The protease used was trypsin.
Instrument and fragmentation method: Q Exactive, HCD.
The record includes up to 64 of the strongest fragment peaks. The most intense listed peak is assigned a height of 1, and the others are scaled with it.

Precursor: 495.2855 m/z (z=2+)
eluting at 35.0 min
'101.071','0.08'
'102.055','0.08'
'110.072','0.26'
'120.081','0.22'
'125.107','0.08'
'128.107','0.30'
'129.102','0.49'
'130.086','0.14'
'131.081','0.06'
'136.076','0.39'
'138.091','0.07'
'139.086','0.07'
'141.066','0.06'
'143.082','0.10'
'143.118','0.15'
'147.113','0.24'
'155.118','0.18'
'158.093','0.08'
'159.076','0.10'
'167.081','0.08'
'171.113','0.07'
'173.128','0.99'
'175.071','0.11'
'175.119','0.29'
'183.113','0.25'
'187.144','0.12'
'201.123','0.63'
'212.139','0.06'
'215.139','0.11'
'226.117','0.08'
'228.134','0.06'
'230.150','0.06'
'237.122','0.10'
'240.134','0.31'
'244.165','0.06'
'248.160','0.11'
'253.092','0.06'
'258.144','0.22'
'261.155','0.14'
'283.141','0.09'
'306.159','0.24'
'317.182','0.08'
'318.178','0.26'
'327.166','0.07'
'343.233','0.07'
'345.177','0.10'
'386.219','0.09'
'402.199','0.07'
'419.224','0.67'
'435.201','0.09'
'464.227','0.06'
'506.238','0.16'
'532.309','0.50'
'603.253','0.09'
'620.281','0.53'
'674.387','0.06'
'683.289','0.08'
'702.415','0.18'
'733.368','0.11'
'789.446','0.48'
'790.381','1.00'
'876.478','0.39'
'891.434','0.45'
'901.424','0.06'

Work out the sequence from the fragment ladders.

From precursor m/z 495.2855 and charge 2+, the neutral mass comes to 988.556 Da.

y series from the C-terminal end, starting value H2O + H+ (19.018):
y1 147.113: +128.095 = K
y2 261.155: +114.042 = N
y3 318.178: +57.023 = G
y4 419.224: +101.046 = T
y5 532.309: +113.085 = L/I
y7 702.415: +170.106 = possibly A + V, or G + L/I
y8 789.446: +87.031 = S
y9 876.478: +87.032 = S
MH+ exceeds the last y ion by 113.09, corresponding to L/I

Beginning at a proton (1.007), read the b ions from the N-terminus:
b2 201.123: +200.116 = possibly L/I + S, or T + V
b4 345.177: +144.054 = possibly G + S

The complement of y 702.415 lies 57.02 from b 345.177: G
The complement of y 532.309 lies 113.09 from b 345.177: L/I

We match the spectrum to LSSGIITGNK, calculated mass 988.555 Da. The ladders do not distinguish L from I.

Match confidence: high
Peak identities:
147.113  y1
261.155  y2
318.178  y3
419.224  y4
532.309  y5
702.415  y7
789.446  y8
876.478  y9
201.123  b2
345.177  b4
129.102  y1-H2O
130.086  y1-NH3
402.199  y4-NH3
258.144  y5-NH3²⁺
386.219  y8-H2O²⁺
183.113  b2-H2O
327.166  b4-H2O
173.128  a2
317.182  a4
131.081  internal TG-CO
141.066  internal TG-H2O
143.118  internal GI-CO
159.076  internal TG
171.113  internal GI
175.071  internal SS
187.144  internal IT-CO
215.139  internal IT